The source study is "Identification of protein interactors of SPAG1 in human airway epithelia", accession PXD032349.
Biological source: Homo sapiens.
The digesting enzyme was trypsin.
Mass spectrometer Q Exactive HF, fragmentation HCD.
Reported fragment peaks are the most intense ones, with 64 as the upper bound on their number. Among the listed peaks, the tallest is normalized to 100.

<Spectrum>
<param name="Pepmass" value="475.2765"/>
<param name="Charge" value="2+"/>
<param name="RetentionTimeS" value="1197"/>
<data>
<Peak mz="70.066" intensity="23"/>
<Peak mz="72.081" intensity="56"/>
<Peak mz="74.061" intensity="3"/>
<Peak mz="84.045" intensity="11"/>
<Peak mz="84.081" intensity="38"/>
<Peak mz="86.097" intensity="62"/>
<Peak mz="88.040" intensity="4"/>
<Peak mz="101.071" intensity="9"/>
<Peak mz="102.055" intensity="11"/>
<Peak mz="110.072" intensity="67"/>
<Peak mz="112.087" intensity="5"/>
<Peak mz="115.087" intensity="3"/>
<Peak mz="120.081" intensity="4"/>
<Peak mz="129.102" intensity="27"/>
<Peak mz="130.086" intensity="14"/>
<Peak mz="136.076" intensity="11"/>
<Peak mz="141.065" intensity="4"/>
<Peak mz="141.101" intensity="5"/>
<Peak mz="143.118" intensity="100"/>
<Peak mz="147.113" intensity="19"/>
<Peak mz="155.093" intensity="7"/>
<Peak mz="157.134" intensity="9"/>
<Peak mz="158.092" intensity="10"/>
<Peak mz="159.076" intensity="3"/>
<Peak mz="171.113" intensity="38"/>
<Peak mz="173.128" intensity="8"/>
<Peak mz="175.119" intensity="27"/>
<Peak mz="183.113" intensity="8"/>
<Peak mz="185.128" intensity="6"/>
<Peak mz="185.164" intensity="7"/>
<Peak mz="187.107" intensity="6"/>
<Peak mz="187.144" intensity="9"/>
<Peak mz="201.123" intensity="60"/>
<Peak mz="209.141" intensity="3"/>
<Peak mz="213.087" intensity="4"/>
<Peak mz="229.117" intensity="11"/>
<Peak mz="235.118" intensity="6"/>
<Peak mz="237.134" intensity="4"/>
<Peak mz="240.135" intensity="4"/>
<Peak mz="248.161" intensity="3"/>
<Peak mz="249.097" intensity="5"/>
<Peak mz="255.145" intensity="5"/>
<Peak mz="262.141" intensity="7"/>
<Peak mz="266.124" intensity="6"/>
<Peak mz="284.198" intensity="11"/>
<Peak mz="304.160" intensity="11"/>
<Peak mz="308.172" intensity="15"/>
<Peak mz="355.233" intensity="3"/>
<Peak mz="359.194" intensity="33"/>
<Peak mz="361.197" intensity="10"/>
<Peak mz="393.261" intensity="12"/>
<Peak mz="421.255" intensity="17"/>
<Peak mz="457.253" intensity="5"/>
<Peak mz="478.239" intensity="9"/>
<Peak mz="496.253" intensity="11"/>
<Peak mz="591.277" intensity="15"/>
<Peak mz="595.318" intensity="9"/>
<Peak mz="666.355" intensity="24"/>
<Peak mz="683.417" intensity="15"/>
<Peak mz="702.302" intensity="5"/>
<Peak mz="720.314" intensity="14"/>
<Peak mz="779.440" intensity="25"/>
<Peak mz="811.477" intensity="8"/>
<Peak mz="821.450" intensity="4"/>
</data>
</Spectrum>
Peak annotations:
147.113 → y1 +K
262.141 → y2 +D
359.194 → y3 +P
496.253 → y4 +H
595.318 → y5 +V
666.355 → y6 +A
779.440 → y7 +L
171.113 → b2 +AV
284.198 → b3 +L
355.233 → b4 +A
129.102 → y1-18
130.086 → y1-17
478.239 → y4-18
143.118 → a2
157.134 → LA-28 internal
185.128 → LA internal
209.141 → VH-28 internal
213.087 → PD internal
235.118 → HP internal
237.134 → VH internal
308.172 → AVH internal
421.255 → LAVH internal
70.066 → imm(P)
72.081 → imm(V)
84.081 → imm(K-17)
86.097 → imm(L/I)
88.040 → imm(D)
110.072 → imm(H)
Sequence: AVLAVHPDK [99%]
Error: -0.9 ppm | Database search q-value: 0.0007 | Taxon: Homo sapiens | Neutral mass: 948.538 Da | Residues whose order the peaks leave open: A1-V2